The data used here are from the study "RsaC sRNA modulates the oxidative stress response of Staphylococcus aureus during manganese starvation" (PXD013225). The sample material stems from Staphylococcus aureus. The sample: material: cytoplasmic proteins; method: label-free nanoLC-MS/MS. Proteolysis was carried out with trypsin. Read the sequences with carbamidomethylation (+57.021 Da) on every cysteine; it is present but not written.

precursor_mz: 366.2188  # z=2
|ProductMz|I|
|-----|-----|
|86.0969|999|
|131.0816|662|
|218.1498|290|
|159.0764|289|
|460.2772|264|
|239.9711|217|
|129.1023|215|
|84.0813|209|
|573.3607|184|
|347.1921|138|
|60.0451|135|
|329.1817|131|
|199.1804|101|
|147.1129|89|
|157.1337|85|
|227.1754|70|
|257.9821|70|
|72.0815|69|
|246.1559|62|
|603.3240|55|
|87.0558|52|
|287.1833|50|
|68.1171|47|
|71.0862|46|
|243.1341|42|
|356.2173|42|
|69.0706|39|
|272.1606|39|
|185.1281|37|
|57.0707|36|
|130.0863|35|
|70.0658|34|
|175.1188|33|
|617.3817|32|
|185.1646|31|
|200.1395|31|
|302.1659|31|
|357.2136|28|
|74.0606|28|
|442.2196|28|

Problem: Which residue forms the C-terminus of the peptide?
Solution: The residue is lysine (K).

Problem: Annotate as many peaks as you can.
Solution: 147.11: y1+, 218.15: y2+, 347.19: y3+, 460.28: y4+, 573.36: y5+, 287.18: y5++, 159.08: b2+, 272.16: b3+, 129.10: y1-H2O+, 130.09: y1-NH3+, 200.14: y2-H2O+, 329.18: y3-H2O+, 60.05: a1+, 131.08: a2+, 357.21: parent-H2O++, 157.13: int. AI-CO, 185.13: int. AI, 199.18: int. II-CO, 227.18: int. II, 243.13: int. IE, 356.22: int. IIE, 84.08: immonium K-NH3, 86.10: immonium L/I

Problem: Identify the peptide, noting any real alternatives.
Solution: SAIIEAK - 0.99

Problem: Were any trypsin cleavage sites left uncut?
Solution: Zero missed sites.

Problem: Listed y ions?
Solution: y1, y2, y3, y4 and y5.

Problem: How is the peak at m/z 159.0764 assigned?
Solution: The ion observed at m/z 159.0764 is b2+. It represents the first 2 residues (SA), charge 1+.

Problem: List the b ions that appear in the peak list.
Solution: b2 and b3.